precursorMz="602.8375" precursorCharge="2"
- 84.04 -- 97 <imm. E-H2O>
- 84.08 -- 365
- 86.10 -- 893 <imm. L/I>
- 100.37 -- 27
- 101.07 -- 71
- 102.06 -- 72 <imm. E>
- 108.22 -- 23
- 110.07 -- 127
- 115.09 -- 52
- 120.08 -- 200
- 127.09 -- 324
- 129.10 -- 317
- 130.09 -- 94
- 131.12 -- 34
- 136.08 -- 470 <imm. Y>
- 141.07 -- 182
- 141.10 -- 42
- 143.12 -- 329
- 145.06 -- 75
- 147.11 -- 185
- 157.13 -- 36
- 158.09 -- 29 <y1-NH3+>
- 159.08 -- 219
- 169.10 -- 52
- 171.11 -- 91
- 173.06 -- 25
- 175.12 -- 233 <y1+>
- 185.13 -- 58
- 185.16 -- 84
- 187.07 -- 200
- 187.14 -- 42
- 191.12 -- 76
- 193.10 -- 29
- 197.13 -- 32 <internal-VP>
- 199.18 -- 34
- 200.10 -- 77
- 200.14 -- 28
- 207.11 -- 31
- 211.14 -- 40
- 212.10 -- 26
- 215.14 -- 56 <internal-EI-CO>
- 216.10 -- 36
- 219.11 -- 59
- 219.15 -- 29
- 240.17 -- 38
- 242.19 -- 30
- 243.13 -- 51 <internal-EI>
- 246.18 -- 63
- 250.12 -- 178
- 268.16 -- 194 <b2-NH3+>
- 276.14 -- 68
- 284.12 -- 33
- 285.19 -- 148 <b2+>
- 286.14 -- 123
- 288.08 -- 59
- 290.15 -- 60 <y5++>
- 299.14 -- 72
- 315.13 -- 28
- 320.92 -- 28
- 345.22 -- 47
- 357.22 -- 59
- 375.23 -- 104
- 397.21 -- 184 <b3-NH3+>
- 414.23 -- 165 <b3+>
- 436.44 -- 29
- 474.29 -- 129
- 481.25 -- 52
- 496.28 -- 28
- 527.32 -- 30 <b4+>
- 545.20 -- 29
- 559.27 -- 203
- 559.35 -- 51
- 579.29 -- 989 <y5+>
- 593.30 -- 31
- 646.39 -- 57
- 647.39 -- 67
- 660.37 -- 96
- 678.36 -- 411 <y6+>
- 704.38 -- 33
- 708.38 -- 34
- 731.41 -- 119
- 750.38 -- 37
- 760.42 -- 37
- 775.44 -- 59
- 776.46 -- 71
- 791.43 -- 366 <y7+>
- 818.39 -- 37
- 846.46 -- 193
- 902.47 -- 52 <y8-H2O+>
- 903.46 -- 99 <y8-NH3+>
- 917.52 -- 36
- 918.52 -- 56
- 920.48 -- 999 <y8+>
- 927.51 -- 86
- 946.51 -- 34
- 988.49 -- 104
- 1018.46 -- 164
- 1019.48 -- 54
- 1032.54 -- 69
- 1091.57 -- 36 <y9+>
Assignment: LK(carb)EIVPSYGR
Certainty: very likely
Alternatives: none in contention
Formula: C54H89N15O16
Precursor error: -0.6 ppm
Backbone bonds with an ion: 6 of 9
From protein: Probable malate:quinone oxidoreductase 1 (mqo1, Q9HYF4)
Protein positions: 483-492
Protein's organism: Pseudomonas aeruginosa
Observed mass: 1203.660 Da

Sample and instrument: Organism of origin: Pseudomonas aeruginosa BWHPSA046. The sample: strain: PAO1; material: total cell lysate; extract: streptavidin enrichment of desthiobiotin-clicked proteins. Proteins were cut into peptides with trypsin. Mass spectrometer: Q Exactive Plus. The software merged each recognised isotope cluster into one peak at charge 1.